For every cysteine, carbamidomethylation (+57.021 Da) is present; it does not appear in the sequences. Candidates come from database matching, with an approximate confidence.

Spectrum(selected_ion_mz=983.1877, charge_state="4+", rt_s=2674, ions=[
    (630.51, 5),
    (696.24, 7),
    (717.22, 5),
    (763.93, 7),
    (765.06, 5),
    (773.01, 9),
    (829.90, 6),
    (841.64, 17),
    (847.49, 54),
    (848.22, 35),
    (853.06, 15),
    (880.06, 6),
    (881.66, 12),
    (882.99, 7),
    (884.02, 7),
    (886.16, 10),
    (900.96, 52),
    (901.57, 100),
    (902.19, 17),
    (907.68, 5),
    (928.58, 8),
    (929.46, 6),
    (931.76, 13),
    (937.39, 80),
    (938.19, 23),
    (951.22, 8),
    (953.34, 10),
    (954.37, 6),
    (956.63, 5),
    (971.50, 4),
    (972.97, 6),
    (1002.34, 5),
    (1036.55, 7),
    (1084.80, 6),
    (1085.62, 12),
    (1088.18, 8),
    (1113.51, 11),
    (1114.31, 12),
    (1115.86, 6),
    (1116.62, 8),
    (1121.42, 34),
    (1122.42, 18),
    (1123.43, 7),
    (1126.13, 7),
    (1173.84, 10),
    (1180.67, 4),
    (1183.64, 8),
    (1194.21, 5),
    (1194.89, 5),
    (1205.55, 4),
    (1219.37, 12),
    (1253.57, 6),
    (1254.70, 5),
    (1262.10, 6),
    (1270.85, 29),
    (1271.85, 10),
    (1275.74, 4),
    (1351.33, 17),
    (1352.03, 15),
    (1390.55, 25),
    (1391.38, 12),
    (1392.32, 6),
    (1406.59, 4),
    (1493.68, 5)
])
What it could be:
  FEDYLREPAPGDPGCGPEELRPPS(ph)PASPEGPDTGQK - 65%
  FEDYLREPAPGDPGCGPEELRPPSPAS(ph)PEGPDTGQK - 30%
From protein: Oxidation resistance protein 1 (Oxr1, E9Q0A7); Precursor neutral mass: 3928.722 Da
Annotated peaks under the best match: {"773.01": "b14++ or y15++", "847.49": "y24+++", "881.66": "b16++", "937.39": "y27+++", "953.34": "b7", "954.37": "b7 iso1", "1113.51": "y21++", "1121.42": "b9", "1122.42": "b9 iso1", "1183.64": "y12", "1219.37": "b34+++", "1270.85": "y24++", "1390.55": "b12", "1391.38": "b12 iso1"}

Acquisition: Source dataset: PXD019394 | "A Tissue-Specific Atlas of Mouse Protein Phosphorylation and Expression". The sample was prepared from Mus musculus. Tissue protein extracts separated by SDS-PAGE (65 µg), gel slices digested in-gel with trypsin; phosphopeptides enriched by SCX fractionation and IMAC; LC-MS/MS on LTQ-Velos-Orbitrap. Conditions of this sample: run type: fraction series; material: testis; extract: phosphopeptides, SCX-IMAC enrichment; fraction: 9. The digestion used trypsin. Fragmentation by CID. Fragments were measured at unit resolution, so match them within 0.5 m/z.